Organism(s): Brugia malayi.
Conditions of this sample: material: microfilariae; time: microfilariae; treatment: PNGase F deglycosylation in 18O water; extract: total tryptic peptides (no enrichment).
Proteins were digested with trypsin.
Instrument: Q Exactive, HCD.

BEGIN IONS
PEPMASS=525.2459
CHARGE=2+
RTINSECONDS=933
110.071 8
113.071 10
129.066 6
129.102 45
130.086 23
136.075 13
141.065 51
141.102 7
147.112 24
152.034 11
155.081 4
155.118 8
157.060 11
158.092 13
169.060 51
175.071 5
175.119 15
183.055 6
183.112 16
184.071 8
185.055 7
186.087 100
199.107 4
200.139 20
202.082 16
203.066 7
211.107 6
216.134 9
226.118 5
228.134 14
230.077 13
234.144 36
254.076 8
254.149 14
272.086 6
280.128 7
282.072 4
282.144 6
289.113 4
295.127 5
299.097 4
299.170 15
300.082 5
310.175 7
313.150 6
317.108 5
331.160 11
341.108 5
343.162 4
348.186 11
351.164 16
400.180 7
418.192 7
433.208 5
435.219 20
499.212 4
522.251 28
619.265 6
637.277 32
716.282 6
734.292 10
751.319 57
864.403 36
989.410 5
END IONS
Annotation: 147.112 y1; 234.144 y2; 348.186 y3; 435.219 y4; 522.251 y5; 637.277 y6; 751.319 y7; 864.403 y8; 186.087 b2; 299.170 b3; 129.102 y1-H2O; 130.086 y1-NH3; 216.134 y2-H2O; 331.160 y3-NH3; 418.192 y4-NH3; 619.265 y6-H2O; 734.292 y7-NH3; 169.060 b2-NH3; 282.144 b3-NH3; 158.092 a2; 157.060 int. SS-H2O; 175.071 int. SS; 184.071 int. SN-H2O; 185.055 int. DS-H2O; 200.139 int. NL-CO; 202.082 int. SN; 203.066 int. DS; 228.134 int. NL; 230.077 int. ND; 289.113 int. SSN; 299.097 int. NDS-H2O; 317.108 int. NDS; 343.162 int. LND
Best match: ANLNDSSNSK (prob. 0.99)
Mods: none
Mass error: -1.2 ppm
Explained intensity: 70%
Bond coverage: 8 of 9
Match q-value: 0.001
Protein match: Ammonium Transporter Family protein (Bm3199, A0A4E9FXL6)
Protein positions: 2-11
Taxon: Brugia malayi